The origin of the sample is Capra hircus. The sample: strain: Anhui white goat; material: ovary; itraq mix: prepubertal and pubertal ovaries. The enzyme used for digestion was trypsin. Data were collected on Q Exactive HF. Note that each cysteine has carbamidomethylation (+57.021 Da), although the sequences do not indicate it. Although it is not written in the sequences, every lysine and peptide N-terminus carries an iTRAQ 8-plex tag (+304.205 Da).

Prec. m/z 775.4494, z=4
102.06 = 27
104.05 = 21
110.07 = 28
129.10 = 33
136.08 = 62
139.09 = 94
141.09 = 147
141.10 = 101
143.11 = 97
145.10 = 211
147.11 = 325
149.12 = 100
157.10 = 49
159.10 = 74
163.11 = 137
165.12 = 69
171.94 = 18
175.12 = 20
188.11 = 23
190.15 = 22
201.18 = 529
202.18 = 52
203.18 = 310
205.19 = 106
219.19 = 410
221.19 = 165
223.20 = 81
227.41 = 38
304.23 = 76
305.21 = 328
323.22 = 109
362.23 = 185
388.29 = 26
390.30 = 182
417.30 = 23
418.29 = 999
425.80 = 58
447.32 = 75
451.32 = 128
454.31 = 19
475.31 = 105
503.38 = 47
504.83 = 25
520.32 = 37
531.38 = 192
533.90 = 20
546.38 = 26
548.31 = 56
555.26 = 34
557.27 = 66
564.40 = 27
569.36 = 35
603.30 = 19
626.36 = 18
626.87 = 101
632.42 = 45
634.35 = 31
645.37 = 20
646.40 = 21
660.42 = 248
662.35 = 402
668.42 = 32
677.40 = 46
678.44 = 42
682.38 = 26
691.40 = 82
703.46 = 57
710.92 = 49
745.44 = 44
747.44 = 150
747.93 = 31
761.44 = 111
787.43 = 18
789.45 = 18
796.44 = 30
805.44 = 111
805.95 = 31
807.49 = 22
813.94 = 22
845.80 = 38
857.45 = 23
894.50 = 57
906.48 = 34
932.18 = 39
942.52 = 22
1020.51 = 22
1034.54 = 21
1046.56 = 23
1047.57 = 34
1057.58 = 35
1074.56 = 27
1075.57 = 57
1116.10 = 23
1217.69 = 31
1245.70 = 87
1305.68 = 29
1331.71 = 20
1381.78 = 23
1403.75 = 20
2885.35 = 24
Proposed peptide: LKGTEDELDKYSENLK
Certainty: 0.99
Formula: C109[13C]28H228N32[15N]4O43; Calculated mass: 3097.7582 Da; Precursor mass error: +3.3 ppm; Intensity explained: 29%; Bonds covered: 15 of 15; Observed mass: 3097.768 Da; Residues the ladder does not order: none
Fragment matches: 451.32 = y1, 564.40 = y2, 678.44 = y3, 807.49 = y4, 894.50 = y5, 1057.58 = y6, 745.44 = y7++, 418.29 = b1, 425.80 = b2++, 454.31 = b3++, 504.83 = b4++, 569.36 = b5++, 626.87 = b6++, 1381.78 = b7, 691.40 = b7++, 747.93 = b8++, 805.44 = b9++, 845.80 = b14+++, 682.38 = b7-H2O++, 796.44 = b9-H2O++, 390.30 = a1, 102.06 = immonium E, 136.08 = immonium Y, 305.21 = cleaved tag